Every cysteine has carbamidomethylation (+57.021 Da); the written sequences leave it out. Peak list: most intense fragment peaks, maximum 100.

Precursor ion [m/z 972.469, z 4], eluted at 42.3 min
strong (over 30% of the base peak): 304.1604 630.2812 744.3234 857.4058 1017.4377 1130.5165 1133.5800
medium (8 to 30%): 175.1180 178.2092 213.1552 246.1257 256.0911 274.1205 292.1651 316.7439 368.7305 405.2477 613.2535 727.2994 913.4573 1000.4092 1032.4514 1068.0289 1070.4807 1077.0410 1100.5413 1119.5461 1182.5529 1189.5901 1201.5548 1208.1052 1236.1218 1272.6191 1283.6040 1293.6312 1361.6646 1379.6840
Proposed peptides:
  YKIEGSEDFLTIATTRPETIFGDTAICINPNDER	90%
Calculated monoisotopic mass: 3885.8731 Da | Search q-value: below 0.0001 | Protein: Valine--tRNA ligase (valS, A5FHM0) | Location: 202-235
Fragment assignments:
  175.1180 y1
  304.1604 y2
  630.2812 y5
  744.3234 y6
  857.4058 y7
  1017.4377 y8
  1130.5165 y9
  1201.5548 y10
  292.1651 b2
  405.2477 b3
  1182.5529 b10
  1283.6040 b11
  913.4573 b16 2+
  1077.0410 b19 2+
  1133.5800 b20 2+
  613.2535 y5-NH3
  727.2994 y6-NH3
  1000.4092 y8-NH3
  1293.6312 y23-H2O 2+
  1068.0289 b19-H2O 2+
  246.1257 internal IC-CO
  274.1205 internal IC

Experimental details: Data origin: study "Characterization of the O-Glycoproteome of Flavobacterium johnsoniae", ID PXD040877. Source organism: Flavobacterium johnsoniae UW101. Conditions of this sample: strain: UW101; material: soluble fraction; extract: SDS-PAGE gel bands, trypsin digest. Proteolysis was carried out with trypsin. The instrument was Orbitrap Fusion Lumos.